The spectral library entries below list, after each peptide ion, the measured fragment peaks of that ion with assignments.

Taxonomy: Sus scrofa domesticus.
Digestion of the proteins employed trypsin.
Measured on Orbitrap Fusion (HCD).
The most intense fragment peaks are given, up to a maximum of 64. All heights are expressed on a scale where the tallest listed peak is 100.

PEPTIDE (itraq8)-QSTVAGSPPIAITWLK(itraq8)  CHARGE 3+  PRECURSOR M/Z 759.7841
1. 110.072(7%)
2. 136.076(6%)
3. 139.087(7%)
4. 141.094(15%)
5. 143.102(15%)
6. 145.100(7%)
7. 145.110(6%)
8. 147.110(15%)
9. 149.117(6%)
10. 159.092(26%) (imm W)
11. 183.150(12%) (internal-PI-CO)
12. 197.129(7%)
13. 198.088(7%)
14. 201.180(24%)
15. 203.184(29%)
16. 205.191(13%)
17. 211.144(8%) (internal-PI)
18. 219.191(22%)
19. 221.195(25%)
20. 223.201(11%)
21. 260.139(7%) (internal-TW-CO)
22. 280.202(19%)
23. 282.180(9%) (internal-PIA)
24. 288.135(9%) (internal-TW)
25. 305.207(20%)
26. 308.197(29%) (internal-PPI)
27. 351.707(10%)
28. 360.712(6%)
29. 379.235(37%) (internal-PPIA)
30. 396.231(10%)
31. 397.245(10%)
32. 420.235(10%)
33. 433.266(30%) (b1)
34. 451.314(100%) (y1)
35. 459.252(24%)
36. 468.261(8%)
37. 492.320(8%)
38. 493.781(8%)
39. 507.778(20%)
40. 516.784(8%)
41. 520.301(9%) (b2)
42. 564.398(60%) (y2)
43. 565.311(11%)
44. 575.356(10%)
45. 593.366(6%) (internal-PPIAIT)
46. 603.336(17%) (b3-H2O)
47. 621.343(21%) (b3)
48. 671.923(11%) (y9++)
49. 690.401(8%)
50. 692.420(7%) (a4)
51. 702.406(8%) (b4-H2O)
52. 720.415(34%) (b4)
53. 723.416(22%)
54. 750.479(32%) (y3)
55. 791.453(26%) (b5)
56. 837.473(8%)
57. 848.475(26%) (b6)
58. 851.526(32%) (y4)
59. 907.510(18%) (a7)
60. 917.496(83%) (b7-H2O)
61. 935.506(82%) (b7)
62. 964.608(10%) (y5)
63. 1035.640(9%) (y6)
64. 1313.731(6%) (b11)
How sure: near certain, 99%

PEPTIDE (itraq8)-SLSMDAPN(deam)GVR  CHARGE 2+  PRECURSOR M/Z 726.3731
1. 110.072(95%)
2. 136.076(23%)
3. 139.087(37%)
4. 141.093(49%)
5. 143.101(72%)
6. 145.099(18%)
7. 145.112(19%)
8. 147.110(41%)
9. 149.117(27%)
10. 155.082(11%)
11. 157.097(29%)
12. 158.081(38%)
13. 158.093(13%) (y1-NH3)
14. 159.104(39%)
15. 160.088(24%)
16. 161.111(37%)
17. 162.094(18%)
18. 163.111(22%)
19. 169.097(15%)
20. 170.100(19%)
21. 175.119(64%) (y1)
22. 188.112(13%)
23. 195.088(14%)
24. 201.182(72%)
25. 203.184(95%)
26. 205.191(53%)
27. 215.140(13%)
28. 219.192(46%)
29. 221.194(59%)
30. 223.201(30%)
31. 239.114(21%)
32. 255.109(35%)
33. 287.137(15%)
34. 298.170(43%)
35. 305.208(53%)
36. 331.209(100%) (y3)
37. 333.188(28%)
38. 374.230(20%)
39. 378.146(15%)
40. 386.150(12%)
41. 392.240(33%)
42. 406.143(39%)
43. 416.234(35%)
44. 418.292(40%)
45. 419.251(12%)
46. 451.315(60%)
47. 468.268(20%)
48. 474.805(12%)
49. 507.730(15%)
50. 522.352(39%)
51. 526.268(14%) (y5-NH3)
52. 527.262(13%)
53. 543.286(15%) (y5)
54. 546.351(12%)
55. 577.256(13%)
56. 596.325(11%)
57. 614.327(87%) (y6)
58. 637.377(12%)
59. 694.404(55%)
60. 831.465(26%)
61. 838.425(28%) (b5)
62. 932.511(20%)
63. 947.427(13%) (y9)
64. 1147.541(60%)
How sure: near certain, 98%

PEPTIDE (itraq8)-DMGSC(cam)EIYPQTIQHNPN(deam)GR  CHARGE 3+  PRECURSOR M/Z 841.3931
1. 110.071(26%) (imm H)
2. 133.043(8%) (imm C(cam))
3. 136.076(54%) (imm Y)
4. 139.087(12%)
5. 141.093(19%)
6. 143.101(16%)
7. 145.100(8%)
8. 147.110(16%)
9. 157.097(13%)
10. 158.081(17%)
11. 159.104(15%)
12. 160.088(9%)
13. 173.467(12%)
14. 175.119(22%) (y1)
15. 199.072(16%)
16. 201.179(21%)
17. 203.183(30%)
18. 205.190(16%)
19. 217.081(10%)
20. 219.191(16%)
21. 221.194(22%)
22. 223.200(12%)
23. 226.119(19%) (internal-PQ)
24. 232.141(75%) (y2)
25. 288.120(10%)
26. 290.081(9%) (internal-C(cam)E)
27. 305.207(19%)
28. 309.156(14%) (internal-PQT-H2O)
29. 323.218(15%)
30. 327.166(14%) (internal-PQT)
31. 347.167(16%) (y3)
32. 373.673(9%)
33. 418.292(9%)
34. 420.235(48%) (b1)
35. 439.149(10%)
36. 444.221(38%) (y4)
37. 451.313(17%)
38. 457.158(10%)
39. 551.274(19%) (b2)
40. 558.260(16%) (y5)
41. 608.300(16%) (b3)
42. 631.818(15%) (y11++)
43. 677.317(9%) (b4-H2O)
44. 695.324(41%) (b4)
45. 764.346(14%)
46. 806.364(8%) (y7-NH3)
47. 816.418(10%)
48. 819.418(9%)
49. 823.379(22%) (y7)
50. 832.413(9%)
51. 855.355(15%) (b5)
52. 924.464(10%)
53. 936.473(15%) (y8)
54. 937.464(8%)
55. 956.402(18%)
56. 984.402(100%) (b6)
57. 1031.494(10%)
58. 1037.511(20%) (y9)
59. 1069.484(11%)
60. 1097.486(42%) (b7)
61. 1245.601(8%) (y11-NH3)
62. 1260.559(22%) (b8)
63. 1262.620(51%) (y11)
64. 1425.697(8%) (y12)
How sure: near certain, 99%